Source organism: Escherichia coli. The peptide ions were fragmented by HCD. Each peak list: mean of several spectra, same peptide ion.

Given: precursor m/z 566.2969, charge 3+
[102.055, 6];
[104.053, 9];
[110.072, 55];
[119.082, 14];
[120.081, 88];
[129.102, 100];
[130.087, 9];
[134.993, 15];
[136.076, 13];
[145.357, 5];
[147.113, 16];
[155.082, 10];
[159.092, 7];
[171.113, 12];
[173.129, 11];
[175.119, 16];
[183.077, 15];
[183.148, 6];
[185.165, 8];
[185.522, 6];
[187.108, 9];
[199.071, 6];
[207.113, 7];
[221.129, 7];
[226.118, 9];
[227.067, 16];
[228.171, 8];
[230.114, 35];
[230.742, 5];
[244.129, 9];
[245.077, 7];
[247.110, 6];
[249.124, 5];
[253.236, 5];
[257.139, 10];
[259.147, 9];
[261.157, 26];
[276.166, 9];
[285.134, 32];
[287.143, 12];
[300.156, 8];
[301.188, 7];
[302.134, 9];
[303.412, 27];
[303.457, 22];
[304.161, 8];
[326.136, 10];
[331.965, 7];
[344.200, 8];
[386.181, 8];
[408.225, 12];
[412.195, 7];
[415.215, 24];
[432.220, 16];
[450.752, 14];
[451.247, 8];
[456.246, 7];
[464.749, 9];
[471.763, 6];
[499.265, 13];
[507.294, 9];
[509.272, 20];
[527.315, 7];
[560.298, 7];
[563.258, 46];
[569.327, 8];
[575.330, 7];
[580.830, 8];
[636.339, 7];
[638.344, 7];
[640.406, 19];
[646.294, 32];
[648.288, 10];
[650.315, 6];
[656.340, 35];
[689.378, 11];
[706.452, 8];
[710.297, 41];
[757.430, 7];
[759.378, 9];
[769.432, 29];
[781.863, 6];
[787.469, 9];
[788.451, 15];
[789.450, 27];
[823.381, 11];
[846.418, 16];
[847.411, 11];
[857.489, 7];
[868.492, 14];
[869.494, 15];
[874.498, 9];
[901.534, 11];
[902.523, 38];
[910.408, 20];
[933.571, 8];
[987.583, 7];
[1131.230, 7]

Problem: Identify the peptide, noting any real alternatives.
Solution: VKAVELFSLM[Oxidation]MQER (almost certain)

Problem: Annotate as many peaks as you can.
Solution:
- 102.055: E immonium
- 104.053: M immonium
- 120.081: F immonium
- 175.119: y(1)
- 228.171: b(2)
- 287.143: y(2)-17
- 300.156: int AVE
- 304.161: y(2)
- 412.195: y(6)(2+)
- 432.220: y(3)
- 527.315: b(5)
- 560.298: p-18(3+)
- 563.258: y(4)
- 640.406: b(6)
- 646.294: y(5)-64
- 650.315: y(10)(2+)
- 710.297: y(5)
- 759.378: y(6)-64
- 787.469: b(7)
- 823.381: y(6)
- 846.418: y(7)-64
- 847.411: y(7)-64+i
- 857.489: b(8)-17
- 874.498: b(8)
- 910.408: y(7)
- 987.583: b(9)

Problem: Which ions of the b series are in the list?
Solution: b2, b5, b6, b7, b8 and b9.

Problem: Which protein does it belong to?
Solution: Ribonucleoside-diphosphate reductase 1 subunit alpha (nrdA, P00452), residues 393 to 406.